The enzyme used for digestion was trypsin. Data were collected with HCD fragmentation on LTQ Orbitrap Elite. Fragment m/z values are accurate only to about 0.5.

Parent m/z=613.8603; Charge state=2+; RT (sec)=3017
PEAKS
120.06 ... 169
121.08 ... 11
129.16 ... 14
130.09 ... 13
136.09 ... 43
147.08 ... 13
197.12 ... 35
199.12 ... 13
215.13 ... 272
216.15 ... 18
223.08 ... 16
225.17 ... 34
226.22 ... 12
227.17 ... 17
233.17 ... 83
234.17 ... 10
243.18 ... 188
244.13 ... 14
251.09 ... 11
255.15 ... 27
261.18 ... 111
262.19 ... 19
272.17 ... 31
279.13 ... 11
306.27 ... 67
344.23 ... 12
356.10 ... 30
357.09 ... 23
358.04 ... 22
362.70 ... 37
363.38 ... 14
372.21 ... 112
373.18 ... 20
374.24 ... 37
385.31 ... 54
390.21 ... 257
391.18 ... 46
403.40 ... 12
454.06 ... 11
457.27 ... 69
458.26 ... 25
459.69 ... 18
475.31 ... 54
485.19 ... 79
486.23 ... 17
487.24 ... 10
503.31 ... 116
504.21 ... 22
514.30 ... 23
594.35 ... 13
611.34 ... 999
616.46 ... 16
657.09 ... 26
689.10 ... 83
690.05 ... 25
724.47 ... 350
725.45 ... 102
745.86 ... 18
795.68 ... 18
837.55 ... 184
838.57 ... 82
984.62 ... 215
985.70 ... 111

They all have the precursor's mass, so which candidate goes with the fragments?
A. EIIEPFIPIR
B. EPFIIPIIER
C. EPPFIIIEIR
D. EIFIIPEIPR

D
Per candidate, the matched b and y ions number 6 for A, 3 for B, 1 for C and 13 for D.

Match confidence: 0.99
Peak annotations:
- y5, 611.34
- y6, 724.47
- a2, 215.13
- b3, 390.21
- y8, 984.62
- b2, 243.18
- y7, 837.55
- imm(F), 120.06
- b4, 503.31
- b3-H2O, 372.21
- y8 iso1, 985.70
- y6 iso1, 725.45
- y7 iso1, 838.57
- b4-H2O, 485.19
- y5^2, 306.27
- a4, 475.31
- y3, 385.31
- b3 iso1, 391.18
- y6^2, 362.70
- b2-H2O, 225.17
- y2, 272.17
- y2-NH3, 255.15
- y4, 514.30
- b4 iso1, 504.21
- b4-H2O iso1, 486.23